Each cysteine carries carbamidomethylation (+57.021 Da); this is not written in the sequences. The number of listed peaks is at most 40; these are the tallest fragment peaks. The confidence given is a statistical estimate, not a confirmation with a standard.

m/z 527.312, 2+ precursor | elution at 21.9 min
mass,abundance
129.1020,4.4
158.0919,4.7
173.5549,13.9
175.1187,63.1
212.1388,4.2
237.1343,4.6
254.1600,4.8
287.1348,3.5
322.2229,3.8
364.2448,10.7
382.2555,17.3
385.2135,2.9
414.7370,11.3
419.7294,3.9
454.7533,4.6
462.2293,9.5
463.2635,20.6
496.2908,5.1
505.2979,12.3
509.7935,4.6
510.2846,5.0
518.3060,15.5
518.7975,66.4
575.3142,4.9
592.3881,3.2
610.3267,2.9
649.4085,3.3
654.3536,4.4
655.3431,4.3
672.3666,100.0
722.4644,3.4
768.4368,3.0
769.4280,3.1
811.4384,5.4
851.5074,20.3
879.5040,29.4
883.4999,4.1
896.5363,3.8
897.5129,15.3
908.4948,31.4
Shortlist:
#1 KPRPIGTER [very strong, 99%]
Chemical formula: C45H80N16O13; Intensity explained: 81%; Precursor neutral mass: 1052.609 Da
Assignments:
- 175.1187: y(1)
- 462.2293: y(4)
- 575.3142: y(5)
- 672.3666: y(6)
- 414.7370: y(7)++
- 463.2635: y(8)++
- 382.2555: b(3)
- 592.3881: b(5)
- 649.4085: b(6)
- 879.5040: b(8)
- 158.0919: y(1)-NH3
- 287.1348: y(2)-NH3
- 654.3536: y(6)-H2O
- 655.3431: y(6)-NH3
- 811.4384: y(7)-NH3
- 908.4948: y(8)-NH3
- 454.7533: y(8)-NH3++
- 364.2448: b(3)-H2O
- 851.5074: a(8)
- 518.3060: prec-H2O++
- 518.7975: prec-NH3++
- 254.1600: internal PR

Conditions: The protease used was trypsin. These spectra were measured on Orbitrap Fusion.